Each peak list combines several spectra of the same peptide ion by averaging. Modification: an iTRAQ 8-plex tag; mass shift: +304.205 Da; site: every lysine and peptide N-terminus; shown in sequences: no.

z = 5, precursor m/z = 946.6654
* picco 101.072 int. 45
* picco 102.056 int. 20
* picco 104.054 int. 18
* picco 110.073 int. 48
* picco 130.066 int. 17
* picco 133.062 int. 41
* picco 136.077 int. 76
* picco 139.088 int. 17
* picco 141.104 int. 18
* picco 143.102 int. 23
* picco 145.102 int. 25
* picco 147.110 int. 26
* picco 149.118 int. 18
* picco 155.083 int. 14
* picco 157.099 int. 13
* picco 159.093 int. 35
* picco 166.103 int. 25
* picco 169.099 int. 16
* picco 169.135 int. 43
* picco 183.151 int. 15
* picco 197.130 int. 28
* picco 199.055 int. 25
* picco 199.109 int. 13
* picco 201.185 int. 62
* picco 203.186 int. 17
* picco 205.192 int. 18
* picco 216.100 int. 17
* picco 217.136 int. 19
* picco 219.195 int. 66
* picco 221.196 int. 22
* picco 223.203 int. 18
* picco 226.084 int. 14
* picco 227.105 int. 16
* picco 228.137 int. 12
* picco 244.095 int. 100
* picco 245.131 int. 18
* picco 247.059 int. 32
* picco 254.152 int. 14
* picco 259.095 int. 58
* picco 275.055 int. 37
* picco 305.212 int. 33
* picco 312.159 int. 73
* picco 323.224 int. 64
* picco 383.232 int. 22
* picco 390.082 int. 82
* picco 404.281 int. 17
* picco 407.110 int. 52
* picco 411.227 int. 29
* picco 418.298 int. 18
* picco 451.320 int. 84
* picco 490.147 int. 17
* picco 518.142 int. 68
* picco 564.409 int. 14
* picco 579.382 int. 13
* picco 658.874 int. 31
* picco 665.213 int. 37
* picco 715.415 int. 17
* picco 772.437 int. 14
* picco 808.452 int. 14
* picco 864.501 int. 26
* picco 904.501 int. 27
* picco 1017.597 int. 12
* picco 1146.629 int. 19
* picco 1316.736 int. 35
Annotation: 101.072 = Q immonium, 102.056 = E immonium, 104.054 = M immonium, 110.073 = H immonium, 136.077 = Y immonium, 305.212 = intact tag, 312.159 = int PVD, 411.227 = int PVDV, 451.320 = y1+, 579.382 = y2+, 658.874 = y9++, 715.415 = y10++, 772.437 = y11++, 864.501 = y13++, 904.501 = y5+, 1017.597 = y6+, 1146.629 = y7+, 1316.736 = y9+
Top candidate: C[Pyro-carbamidomethyl]MDQFPVDVYQGGAGTSVNMNTNEVLANIGLELMGHQK
Estimated confidence: tentative, 60%
Other possibilities: something unlisted (tentative, 40%)

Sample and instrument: The specimen is from Escherichia coli. Fragmentation type: HCD.